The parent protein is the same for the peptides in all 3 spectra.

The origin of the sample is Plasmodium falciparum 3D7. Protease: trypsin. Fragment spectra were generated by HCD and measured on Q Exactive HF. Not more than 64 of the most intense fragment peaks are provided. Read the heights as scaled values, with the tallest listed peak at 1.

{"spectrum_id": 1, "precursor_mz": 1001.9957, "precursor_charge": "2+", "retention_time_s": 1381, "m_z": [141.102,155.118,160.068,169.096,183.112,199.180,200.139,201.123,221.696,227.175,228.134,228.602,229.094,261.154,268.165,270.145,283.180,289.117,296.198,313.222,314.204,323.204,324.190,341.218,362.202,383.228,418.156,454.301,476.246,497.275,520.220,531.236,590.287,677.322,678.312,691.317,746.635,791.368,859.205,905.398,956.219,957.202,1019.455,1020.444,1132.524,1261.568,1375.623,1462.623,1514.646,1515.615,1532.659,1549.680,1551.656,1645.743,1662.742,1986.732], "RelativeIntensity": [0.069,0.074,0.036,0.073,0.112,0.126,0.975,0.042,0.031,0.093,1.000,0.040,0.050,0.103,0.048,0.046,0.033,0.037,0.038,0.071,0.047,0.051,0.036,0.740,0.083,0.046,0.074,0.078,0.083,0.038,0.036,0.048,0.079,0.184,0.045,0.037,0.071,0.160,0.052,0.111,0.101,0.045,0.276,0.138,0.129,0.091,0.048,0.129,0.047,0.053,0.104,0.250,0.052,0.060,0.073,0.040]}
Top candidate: NILLSSNEINNNSNNTNK
Confidence: 99%
Fragment ions:
183.11: int. LS-H2O
199.18: int. IL-CO
200.14: a2
201.12: int. LS
227.18: int. IL
228.13: b2
229.09: int. NN
261.15: y2
296.20: int. LLS-H2O
313.22: a3
314.20: int. LLS
323.20: b3-H2O
324.19: b3-NH3
341.22: b3
362.20: y3
418.16: int. SSNE
454.30: b4
476.25: y4
590.29: y5
677.32: y6
791.37: y7
905.40: y8
1019.46: y9
1132.52: y10
1261.57: y11
1375.62: y12
1462.62: y13
1532.66: y14-NH3
1549.68: y14
1645.74: y15-NH3
1662.74: y15

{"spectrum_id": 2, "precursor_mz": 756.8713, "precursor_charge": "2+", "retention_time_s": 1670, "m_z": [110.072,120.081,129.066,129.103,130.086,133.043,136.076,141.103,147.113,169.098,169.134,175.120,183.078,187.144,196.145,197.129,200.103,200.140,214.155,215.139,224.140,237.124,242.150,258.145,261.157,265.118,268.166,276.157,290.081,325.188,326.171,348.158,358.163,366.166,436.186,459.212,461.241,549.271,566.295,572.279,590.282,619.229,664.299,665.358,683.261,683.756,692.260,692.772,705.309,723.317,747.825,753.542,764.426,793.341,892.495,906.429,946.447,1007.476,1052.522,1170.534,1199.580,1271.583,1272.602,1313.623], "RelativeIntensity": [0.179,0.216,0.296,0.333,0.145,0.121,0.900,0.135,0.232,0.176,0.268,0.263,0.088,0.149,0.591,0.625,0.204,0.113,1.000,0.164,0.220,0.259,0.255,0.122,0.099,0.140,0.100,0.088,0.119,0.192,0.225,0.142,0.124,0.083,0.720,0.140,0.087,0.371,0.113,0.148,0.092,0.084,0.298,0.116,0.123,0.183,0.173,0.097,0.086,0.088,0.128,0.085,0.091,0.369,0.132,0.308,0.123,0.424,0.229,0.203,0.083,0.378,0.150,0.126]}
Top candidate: QITYTLEDIC[Carbamidomethyl]EK
Confidence: 90%
Fragment ions:
129.10: y1-H2O
130.09: y1-NH3
133.04: imm(C(cam))
136.08: imm(Y)
147.11: y1
187.14: int. IT-CO
197.13: int. IT-H2O
214.16: a2
215.14: int. IT
224.14: b2-H2O
237.12: int. TY-CO
242.15: b2
258.15: y2-H2O
265.12: int. TY
276.16: y2
290.08: int. C[Carbamidomethyl]E
325.19: b3-H2O
326.17: b3-NH3
348.16: int. TYT-H2O
358.16: int. LED
366.17: int. TYT
436.19: y3
459.21: int. TLED
549.27: y4
590.28: b5-NH3
664.30: y5
793.34: y6
906.43: y7
946.45: b8-H2O
1007.48: y8
1170.53: y9
1271.58: y10

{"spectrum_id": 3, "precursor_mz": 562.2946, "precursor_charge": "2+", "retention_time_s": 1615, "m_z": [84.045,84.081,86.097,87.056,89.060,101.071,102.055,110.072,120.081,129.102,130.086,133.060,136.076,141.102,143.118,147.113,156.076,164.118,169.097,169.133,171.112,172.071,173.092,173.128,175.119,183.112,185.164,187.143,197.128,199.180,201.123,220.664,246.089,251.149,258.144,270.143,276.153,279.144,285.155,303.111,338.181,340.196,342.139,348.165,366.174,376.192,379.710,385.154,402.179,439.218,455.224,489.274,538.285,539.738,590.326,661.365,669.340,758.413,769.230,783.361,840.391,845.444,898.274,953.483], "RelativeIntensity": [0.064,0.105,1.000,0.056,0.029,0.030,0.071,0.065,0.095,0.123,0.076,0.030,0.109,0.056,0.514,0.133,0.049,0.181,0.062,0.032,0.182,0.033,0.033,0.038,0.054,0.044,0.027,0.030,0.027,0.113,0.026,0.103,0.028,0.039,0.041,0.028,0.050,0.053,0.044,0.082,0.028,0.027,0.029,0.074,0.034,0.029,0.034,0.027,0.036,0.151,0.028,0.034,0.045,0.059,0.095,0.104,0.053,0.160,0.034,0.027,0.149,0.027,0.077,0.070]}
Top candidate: GILGNMVYEK
Confidence: 99%
Fragment ions:
84.05: imm(E-H2O)
84.08: imm(K-NH3)
86.10: imm(L/I)
87.06: imm(N)
102.06: imm(E)
129.10: y1-H2O
130.09: y1-NH3
136.08: imm(Y)
143.12: a2
147.11: y1
171.11: b2
172.07: int. GN
246.09: int. NM
258.14: y2-H2O
276.15: y2
285.16: int. LGN
303.11: int. GNM
402.18: int. GNMV
439.22: y3
538.29: y4
783.36: y6
840.39: y7
953.48: y8

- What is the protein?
  Niemann-Pick type C1-related protein (NCR1, Q8I266).

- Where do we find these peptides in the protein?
  QITYTLEDICEK (344-355), GILGNMVYEK (401-410), NILLSSNEINNNSNNTNK (992-1009).

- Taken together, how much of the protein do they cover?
  Out of 1470 residues, 40; that is 3%.